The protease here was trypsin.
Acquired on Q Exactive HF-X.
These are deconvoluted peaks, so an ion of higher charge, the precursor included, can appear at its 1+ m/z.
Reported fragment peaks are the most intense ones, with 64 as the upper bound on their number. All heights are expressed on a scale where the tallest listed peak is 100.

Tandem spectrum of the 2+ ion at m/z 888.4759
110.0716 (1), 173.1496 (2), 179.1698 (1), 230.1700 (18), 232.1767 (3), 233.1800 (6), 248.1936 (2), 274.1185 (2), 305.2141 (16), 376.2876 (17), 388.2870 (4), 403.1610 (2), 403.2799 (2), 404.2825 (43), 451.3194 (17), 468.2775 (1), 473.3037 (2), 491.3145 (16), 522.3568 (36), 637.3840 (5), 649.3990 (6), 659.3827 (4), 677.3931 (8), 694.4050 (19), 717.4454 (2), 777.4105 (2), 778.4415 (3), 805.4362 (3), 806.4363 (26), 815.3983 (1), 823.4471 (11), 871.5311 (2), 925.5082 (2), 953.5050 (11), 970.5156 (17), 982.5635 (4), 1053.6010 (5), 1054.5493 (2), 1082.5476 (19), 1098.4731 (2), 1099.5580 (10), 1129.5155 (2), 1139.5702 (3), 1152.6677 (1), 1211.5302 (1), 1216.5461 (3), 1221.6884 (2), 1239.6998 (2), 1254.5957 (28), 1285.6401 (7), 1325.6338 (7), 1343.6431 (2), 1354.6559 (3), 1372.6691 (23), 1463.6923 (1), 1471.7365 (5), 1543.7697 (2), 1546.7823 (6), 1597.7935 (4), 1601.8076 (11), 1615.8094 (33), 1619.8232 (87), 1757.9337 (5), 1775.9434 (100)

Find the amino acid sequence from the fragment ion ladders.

The precursor sits at m/z 888.4759 with charge 2+, so the neutral mass is 1774.937 Da.

Stepping through the y ions from the C-terminus, beginning from water plus a proton (19.018):
y1 451.3194: +432.3016 = K(+304.21)
y2 522.3568: +71.0374 = A
y3 637.3840: +115.0272 = D
y4 694.4050: +57.0210 = G
y5 823.4471: +129.0421 = E
y6 970.5156: +147.0685 = F
y7 1099.5580: +129.0424 = E
y8 1285.6401: +186.0821 = W
y9 1372.6691: +87.0290 = S
Remainder from the last y ion to MH+: 403.28 = V with the terminal +304.21

b ions read from the N-terminal end; the starting point is a proton (1.007):
b1 404.2825: +403.2752 = V with the terminal +304.21
b2 491.3145: +87.0320 = S
b3 677.3931: +186.0786 = W
b4 806.4363: +129.0432 = E
b5 953.5050: +147.0687 = F
b6 1082.5476: +129.0426 = E
b7 1139.5702: +57.0226 = G
b8 1254.5957: +115.0255 = D
b9 1325.6338: +71.0381 = A
Mass difference, last b ion to MH+ minus H2O: 432.30 = K(+304.21)

Match: [TMTpro]-VSWEFEGDAK[TMTpro], calculated mass 1774.939 Da.

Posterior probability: 0.99
Explained peaks:
int. SW 274.1185
tag ion 305.2141
a(1) 376.2876
int. SWE 403.1610
b(1) 404.2825
y(1) 451.3194
b(2)-H2O 473.3037
b(2) 491.3145
y(2) 522.3568
y(3) 637.3840
a(3) 649.3990
b(3)-H2O 659.3827
b(3) 677.3931
y(4) 694.4050
a(4) 778.4415
y(5)-H2O 805.4362
b(4) 806.4363
y(5) 823.4471
a(5) 925.5082
b(5) 953.5050
y(6) 970.5156
a(6) 1054.5493
b(6) 1082.5476
y(7) 1099.5580
b(7) 1139.5702
b(8) 1254.5957
y(8) 1285.6401
b(9) 1325.6338
y(9)-H2O 1354.6559
y(9) 1372.6691
precursor 1775.9434